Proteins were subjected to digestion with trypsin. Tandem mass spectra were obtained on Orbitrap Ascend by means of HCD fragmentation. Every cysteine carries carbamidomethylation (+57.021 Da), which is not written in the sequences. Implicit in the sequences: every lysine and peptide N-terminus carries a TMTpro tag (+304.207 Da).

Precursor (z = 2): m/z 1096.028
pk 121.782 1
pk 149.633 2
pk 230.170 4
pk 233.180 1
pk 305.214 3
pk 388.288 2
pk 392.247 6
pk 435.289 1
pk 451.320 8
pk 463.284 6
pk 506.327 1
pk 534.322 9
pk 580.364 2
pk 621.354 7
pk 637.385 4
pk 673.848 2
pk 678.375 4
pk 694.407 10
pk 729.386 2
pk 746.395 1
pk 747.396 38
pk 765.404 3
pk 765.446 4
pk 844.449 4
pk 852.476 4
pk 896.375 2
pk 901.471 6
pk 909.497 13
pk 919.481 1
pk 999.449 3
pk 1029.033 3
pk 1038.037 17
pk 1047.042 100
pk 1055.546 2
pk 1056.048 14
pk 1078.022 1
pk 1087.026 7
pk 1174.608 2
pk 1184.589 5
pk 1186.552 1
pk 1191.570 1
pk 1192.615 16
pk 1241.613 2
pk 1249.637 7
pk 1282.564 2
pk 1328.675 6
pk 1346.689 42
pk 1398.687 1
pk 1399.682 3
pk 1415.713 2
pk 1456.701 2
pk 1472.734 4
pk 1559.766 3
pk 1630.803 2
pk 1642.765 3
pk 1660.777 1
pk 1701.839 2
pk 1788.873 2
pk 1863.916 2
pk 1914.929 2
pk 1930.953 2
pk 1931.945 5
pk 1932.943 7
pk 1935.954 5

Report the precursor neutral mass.
2190.041 Da; that is (m/z − 1.00728) times 2.

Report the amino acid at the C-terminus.
That is lysine (K).

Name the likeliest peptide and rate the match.
1) SAASGS[Phospho]PGPGEGSAGGEK (confidence 99%)

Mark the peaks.
451.320 [y1] | 580.364 [y2] | 637.385 [y3] | 694.407 [y4] | 765.446 [y5] | 852.476 [y6] | 909.497 [y7] | 1192.615 [y10] | 1249.637 [y11] | 1346.689 [y12] | 673.848 [y12^2] | 392.247 [b1] | 463.284 [b2] | 534.322 [b3] | 621.354 [b4] | 678.375 [b5] | 999.449 [b8] | 1282.564 [b11] | 1174.608 [y10-18] | 1328.675 [y12-18] | 1415.713 [y13-98] | 1472.734 [y14-98] | 1559.766 [y15-98] | 1630.803 [y16-98] | 1701.839 [y17-98] | 747.396 [b6-98] | 844.449 [b7-98] | 901.471 [b8-98] | 1055.546 [b10-98] | 1184.589 [b11-98] | 1241.613 [b12-98] | 1399.682 [b14-98] | 1456.701 [b15-98] | 1642.765 [b17-98] | 435.289 [a2] | 506.327 [a3] | 1047.042 [precursor-98^2] | 1087.026 [precursor-18^2] | 305.214 [cleaved tag]

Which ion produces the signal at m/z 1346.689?
The peak at m/z 1346.689 comes from y12, that is, the last 12 residues (PGPGEGSAGGEK), charge 1+.

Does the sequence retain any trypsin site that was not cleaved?
Missed sites: 0.

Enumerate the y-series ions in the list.
y1, y2, y3, y4, y5, y6, y7, y10, y11 and y12.

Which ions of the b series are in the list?
b1, b2, b3, b4, b5, b8 and b11.